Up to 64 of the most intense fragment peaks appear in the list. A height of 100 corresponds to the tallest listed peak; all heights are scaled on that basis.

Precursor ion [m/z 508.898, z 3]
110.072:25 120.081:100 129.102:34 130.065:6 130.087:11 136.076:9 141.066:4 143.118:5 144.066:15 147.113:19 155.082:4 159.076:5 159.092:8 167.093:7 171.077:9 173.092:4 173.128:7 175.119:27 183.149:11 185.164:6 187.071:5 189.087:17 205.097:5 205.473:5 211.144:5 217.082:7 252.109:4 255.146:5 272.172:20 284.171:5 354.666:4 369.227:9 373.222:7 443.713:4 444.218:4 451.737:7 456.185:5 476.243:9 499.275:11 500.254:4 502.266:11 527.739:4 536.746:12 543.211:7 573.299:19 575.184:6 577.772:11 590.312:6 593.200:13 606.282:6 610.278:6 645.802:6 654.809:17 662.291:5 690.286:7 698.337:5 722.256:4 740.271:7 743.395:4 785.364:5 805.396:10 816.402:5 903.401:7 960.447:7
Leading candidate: DTPGH(+57.02)GSGWAETPR
Probability correct: 0.70
Could also be: other (0.30)
Observed mass: 1523.672 Da
Fragment ions:
110.072 25 imm(H)
120.081 100 ?
129.102 34 ?
130.065 6 ?
130.087 11 ?
136.076 9 ?
141.066 4 ?
143.118 5 ?
144.066 15 ?
147.113 19 ?
155.082 4 ?
159.076 5 ?
159.092 8 imm(W)
167.093 7 ?
171.077 9 ?
173.092 4 ?
173.128 7 ?
175.119 27 y1+
183.149 11 ?
185.164 6 ?
187.071 5 ?
189.087 17 a2+
205.097 5 ?
205.473 5 ?
211.144 5 ?
217.082 7 b2+
252.109 4 ?
255.146 5 y2-NH3+
272.172 20 y2+
284.171 5 ?
354.666 4 ?
369.227 9 ?
373.222 7 y3+
443.713 4 ?
444.218 4 ?
451.737 7 ?
456.185 5 ?
476.243 9 ?
499.275 11 ?
500.254 4 ?
502.266 11 y4+
527.739 4 ?
536.746 12 ?
543.211 7 ?
573.299 19 y5+
575.184 6 ?
577.772 11 y10++
590.312 6 ?
593.200 13 ?
606.282 6 y11++
610.278 6 ?
645.802 6 y12-H2O++
654.809 17 y12++
662.291 5 ?
690.286 7 ?
698.337 5 ?
722.256 4 ?
740.271 7 ?
743.395 4 ?
785.364 5 ?
805.396 10 ?
816.402 5 y7+
903.401 7 ?
960.447 7 y9+

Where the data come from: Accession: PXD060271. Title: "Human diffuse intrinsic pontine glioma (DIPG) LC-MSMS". Sample organism: Homo sapiens. Sample details: material: cells; extract: anti-Flag immunoprecipitation. Digestion enzyme: trypsin. Instrument and fragmentation method: Q Exactive HF, HCD.